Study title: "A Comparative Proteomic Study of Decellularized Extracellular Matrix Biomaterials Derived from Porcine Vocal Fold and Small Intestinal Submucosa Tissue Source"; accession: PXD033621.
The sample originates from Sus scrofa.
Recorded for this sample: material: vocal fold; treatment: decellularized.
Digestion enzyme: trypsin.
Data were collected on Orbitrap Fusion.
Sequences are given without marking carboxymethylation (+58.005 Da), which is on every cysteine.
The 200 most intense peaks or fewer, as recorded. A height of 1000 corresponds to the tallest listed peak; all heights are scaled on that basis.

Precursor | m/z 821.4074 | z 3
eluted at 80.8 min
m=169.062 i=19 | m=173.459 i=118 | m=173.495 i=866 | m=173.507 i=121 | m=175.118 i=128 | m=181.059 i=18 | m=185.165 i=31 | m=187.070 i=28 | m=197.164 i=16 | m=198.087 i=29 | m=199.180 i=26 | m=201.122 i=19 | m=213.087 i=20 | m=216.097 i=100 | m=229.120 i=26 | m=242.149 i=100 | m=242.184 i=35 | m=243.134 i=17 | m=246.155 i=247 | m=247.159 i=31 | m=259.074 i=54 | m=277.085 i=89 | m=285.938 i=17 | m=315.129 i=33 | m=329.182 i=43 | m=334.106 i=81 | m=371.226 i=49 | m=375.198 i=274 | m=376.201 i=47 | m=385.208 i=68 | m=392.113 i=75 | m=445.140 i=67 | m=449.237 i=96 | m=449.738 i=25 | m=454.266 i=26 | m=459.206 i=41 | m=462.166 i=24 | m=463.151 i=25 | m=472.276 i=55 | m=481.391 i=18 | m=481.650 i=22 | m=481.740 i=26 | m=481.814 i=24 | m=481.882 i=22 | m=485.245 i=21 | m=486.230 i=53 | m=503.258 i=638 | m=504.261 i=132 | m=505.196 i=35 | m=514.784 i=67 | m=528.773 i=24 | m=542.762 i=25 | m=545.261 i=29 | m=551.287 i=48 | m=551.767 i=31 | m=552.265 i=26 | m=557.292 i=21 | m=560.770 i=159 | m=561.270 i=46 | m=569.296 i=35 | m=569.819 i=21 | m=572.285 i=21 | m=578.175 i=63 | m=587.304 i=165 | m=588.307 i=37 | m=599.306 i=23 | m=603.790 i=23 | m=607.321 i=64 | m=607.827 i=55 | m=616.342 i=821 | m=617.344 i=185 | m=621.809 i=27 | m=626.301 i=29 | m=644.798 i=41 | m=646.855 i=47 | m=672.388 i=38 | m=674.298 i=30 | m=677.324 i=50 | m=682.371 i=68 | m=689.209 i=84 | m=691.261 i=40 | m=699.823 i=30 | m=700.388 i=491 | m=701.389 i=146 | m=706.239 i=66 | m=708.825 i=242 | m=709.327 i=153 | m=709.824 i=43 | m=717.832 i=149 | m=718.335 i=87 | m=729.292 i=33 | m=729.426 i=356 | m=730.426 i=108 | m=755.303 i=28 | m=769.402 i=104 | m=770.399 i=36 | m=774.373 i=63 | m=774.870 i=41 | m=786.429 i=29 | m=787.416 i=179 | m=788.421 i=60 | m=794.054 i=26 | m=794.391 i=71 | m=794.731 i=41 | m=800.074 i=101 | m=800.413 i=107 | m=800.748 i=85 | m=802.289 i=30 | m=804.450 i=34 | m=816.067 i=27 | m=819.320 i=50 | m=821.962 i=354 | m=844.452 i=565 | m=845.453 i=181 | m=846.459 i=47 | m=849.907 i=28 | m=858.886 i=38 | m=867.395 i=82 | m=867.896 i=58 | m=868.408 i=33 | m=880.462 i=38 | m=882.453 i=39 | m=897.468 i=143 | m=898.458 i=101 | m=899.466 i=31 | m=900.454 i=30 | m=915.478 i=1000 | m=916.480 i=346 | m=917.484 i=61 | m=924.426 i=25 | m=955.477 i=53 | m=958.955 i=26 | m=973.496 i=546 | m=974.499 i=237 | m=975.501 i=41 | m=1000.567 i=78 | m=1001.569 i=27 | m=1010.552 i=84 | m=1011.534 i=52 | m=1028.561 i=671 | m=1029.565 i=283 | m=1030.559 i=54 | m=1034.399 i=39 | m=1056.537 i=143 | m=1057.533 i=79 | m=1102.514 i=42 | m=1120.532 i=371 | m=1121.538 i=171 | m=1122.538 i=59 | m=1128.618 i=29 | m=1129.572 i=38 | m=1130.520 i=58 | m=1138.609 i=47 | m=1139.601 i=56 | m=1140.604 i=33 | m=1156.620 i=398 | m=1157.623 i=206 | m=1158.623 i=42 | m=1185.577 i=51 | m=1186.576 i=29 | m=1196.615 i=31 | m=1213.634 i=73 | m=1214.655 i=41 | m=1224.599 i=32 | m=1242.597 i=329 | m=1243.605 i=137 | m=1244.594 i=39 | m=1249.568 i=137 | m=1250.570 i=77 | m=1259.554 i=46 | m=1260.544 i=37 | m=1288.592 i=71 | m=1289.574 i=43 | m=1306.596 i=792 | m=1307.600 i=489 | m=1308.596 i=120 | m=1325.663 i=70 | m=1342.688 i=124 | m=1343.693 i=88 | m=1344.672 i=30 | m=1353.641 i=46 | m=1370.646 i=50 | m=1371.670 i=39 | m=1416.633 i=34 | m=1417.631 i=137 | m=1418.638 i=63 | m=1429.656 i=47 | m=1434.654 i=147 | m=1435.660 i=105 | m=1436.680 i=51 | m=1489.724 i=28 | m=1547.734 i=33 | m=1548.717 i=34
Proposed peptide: KLETDISQIQGEM(ox)EDIIQEAR
Posterior probability: 0.99
Other contenders: -
Calculated mass: 2461.2006 Da
Error: -0.1 ppm
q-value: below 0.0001
Neutral mass: 2461.200 Da
Fragment ions:
- b8, 915.478
- y5, 616.342
- y11, 1306.596
- b9, 1028.561
- y4, 503.258
- y7, 844.452
- y8, 973.496
- b6, 700.388
- y11 13C, 1307.600
- b10, 1156.620
- y9, 1120.532
- y6, 729.426
- b8 13C, 916.480
- y11-CH4SO, 1242.597
- b9 13C, 1029.565
- y3, 375.198
- y2, 246.155
- y12-H2O++, 708.825
- y8 13C, 974.499
- b10 13C, 1157.623
- y5 13C, 617.344
- y7 13C, 845.453
- b7, 787.416
- y9 13C, 1121.538
- b5, 587.304
- y9++, 560.770
- y12-H2O++ 13C, 709.327
- y12++, 717.832
- y12, 1434.654
- b6 13C, 701.389
- y9-CH4SO, 1056.537
- b8-H2O, 897.468
- y12-NH3, 1417.631
- y10, 1249.568
- y11-CH4SO 13C, 1243.605
- y4 13C, 504.261
- y1, 175.118
- b12, 1342.688
- y11 13C2, 1308.596
- y6 13C, 730.426
- p-CH4SO+++ 13C, 800.413
- y12 13C, 1435.660
- b7-H2O, 769.402
- b8-NH3, 898.458
- p-CH4SO+++, 800.074
- int. SQ, 216.097
- int. QI, 242.149
- b8-H2O++, 449.237
- int. EM(ox), 277.085
- b12 13C, 1343.693
- y12++ 13C, 718.335
- p-CH4SO+++ 13C2, 800.748
- b9-H2O, 1010.552
- b15++, 867.395
- int. GEM(ox), 334.106
- y9-CH4SO 13C, 1057.533
- a9, 1000.567
- y10 13C, 1250.570
- int. M(ox)ED, 392.113
- b11, 1213.634
- y11-H2O, 1288.592
- b12-NH3, 1325.663
- b6-H2O, 682.371
- b7-H2O++, 385.208
- b9++, 514.784
- b11++, 607.321
- y13++, 774.373
- y12-NH3 13C, 1418.638
- b8 13C2, 917.484
- b7 13C, 788.421
- y9 13C2, 1122.538
- b15++ 13C, 867.896
- b10-NH3, 1139.601
- b11++ 13C, 607.827
- b4, 472.276
- int. EM(ox)-H2O, 259.074
- y8-H2O, 955.477
- y4-NH3, 486.230
- b9-NH3, 1011.534
- y10-CH4SO, 1185.577
- y12-CH4SO, 1370.646
- b3, 371.226
- y7 13C2, 846.459
- b10-H2O, 1138.609
- y3 13C, 376.201
- y9++ 13C, 561.270
- int. ISQ, 329.182
- y12-H2O++ 13C2, 709.824
- y11-NH3, 1289.574
- y9-H2O, 1102.514
- b10 13C2, 1158.623
- y8 13C2, 975.501
- int. LETD, 459.206
- y11-H2O++, 644.798
- y13++ 13C, 774.870
- a6, 672.388
- b15-NH3++, 858.886
- b5 13C, 588.307
- b7-H2O 13C, 770.399
- b2, 242.184
- b5-H2O, 569.296
- int. M(ox)EDI, 505.196
- y12-H2O, 1416.633
- b10-NH3 13C, 1140.604
- int. QGE, 315.129
- y13, 1547.734
- b8-NH3 13C, 899.466
- b11-NH3, 1196.615
- y2 13C, 247.159
- y9-H2O++, 551.767
- int. SQ-H2O, 198.087
- y10-CH4SO 13C, 1186.576
- b13, 1489.724
- int. GE, 187.070
- a9 13C, 1001.569
- y9-H2O++ 13C, 552.265
- b4-H2O, 454.266
- int. DI, 229.120
- b8-H2O++ 13C, 449.738
- int. GEM(ox)E, 463.151
- int. QGEM(ox), 462.166
- y9-CH4SO++, 528.773
- y4-H2O, 485.245
- int. IS, 201.122
- int. GE-H2O, 169.062
- int. LE, 243.134